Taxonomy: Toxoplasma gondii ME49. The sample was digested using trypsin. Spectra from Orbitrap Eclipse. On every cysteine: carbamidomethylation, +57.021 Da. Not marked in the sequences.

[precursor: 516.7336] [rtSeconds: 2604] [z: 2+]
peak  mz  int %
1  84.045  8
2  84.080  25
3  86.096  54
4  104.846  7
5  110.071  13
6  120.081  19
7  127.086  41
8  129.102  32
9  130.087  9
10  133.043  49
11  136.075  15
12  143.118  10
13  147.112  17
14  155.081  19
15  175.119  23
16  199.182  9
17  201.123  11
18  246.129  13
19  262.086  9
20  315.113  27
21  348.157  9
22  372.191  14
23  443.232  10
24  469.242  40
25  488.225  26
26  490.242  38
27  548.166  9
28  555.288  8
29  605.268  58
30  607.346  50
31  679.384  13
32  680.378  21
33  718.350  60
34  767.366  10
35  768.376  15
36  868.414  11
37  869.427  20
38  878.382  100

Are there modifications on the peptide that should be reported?
None.

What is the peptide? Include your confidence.
GPCIDWER - almost certain

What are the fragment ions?
y1 (175.119) | y3 (490.242) | y4 (605.268) | y5 (718.350) | y6 (878.382) | y7^2 (488.225) | b2 (155.081) | b3 (315.113) | a2 (127.086) | immonium E-H2O (84.045) | immonium L/I (86.096) | immonium C(cam) (133.043)

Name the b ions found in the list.
b2 and b3.

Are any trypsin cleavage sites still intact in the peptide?
No missed cleavages.